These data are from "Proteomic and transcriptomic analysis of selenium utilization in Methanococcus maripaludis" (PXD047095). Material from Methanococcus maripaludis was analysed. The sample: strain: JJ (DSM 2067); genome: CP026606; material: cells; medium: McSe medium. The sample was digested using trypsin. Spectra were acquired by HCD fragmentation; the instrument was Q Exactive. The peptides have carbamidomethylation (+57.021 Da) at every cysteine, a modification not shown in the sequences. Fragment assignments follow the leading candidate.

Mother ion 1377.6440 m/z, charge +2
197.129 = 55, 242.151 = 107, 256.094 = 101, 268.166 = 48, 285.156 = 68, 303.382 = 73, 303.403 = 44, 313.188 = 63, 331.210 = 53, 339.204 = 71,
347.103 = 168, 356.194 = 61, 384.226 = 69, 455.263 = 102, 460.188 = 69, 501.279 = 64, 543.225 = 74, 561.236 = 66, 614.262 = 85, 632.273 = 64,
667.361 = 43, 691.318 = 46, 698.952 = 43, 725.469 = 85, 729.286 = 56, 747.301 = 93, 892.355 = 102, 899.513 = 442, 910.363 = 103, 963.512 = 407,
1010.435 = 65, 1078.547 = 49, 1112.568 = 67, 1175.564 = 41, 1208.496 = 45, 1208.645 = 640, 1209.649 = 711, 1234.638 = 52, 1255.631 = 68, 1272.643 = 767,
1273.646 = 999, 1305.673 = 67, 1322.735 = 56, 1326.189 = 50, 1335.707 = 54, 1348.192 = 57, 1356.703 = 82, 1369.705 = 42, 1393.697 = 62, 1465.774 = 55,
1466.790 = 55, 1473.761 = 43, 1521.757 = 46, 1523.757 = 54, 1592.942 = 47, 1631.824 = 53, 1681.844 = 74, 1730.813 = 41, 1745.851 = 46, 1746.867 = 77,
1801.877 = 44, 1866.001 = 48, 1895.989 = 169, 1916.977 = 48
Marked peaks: 331.210 y3 +GVR | 963.512 y8 | 1078.547 y9 +D | 1272.643 y11 +PP | 1745.851 y16 | 347.103 b3 +DCA | 460.188 b4 +L | 561.236 b5 +T | 632.273 b6 +A | 747.301 b7 +D | 910.363 b8 +Y | 899.513 y8-CH4SO | 1208.645 y11-CH4SO | 543.225 b5-H2O | 614.262 b6-H2O | 729.286 b7-H2O | 892.355 b8-H2O | 285.156 internal QGV | 1209.649 y11-CH4SO isotope | 1273.646 y11 isotope | 1746.867 y16 isotope
Putative peptide: DCALTADYVDTGSIPPDPIM(+15.99)FQGVR
Match probability: 0.90
Lower-ranked matches: none found
Molecular formula: C119H184N30O41S2
Calculated mass: 2753.2677 Da
Precursor mass error: +2.1 ppm
Explained intensity: 66%
Cleavages seen: 11 of 24
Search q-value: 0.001
Neutral mass: 2753.273 Da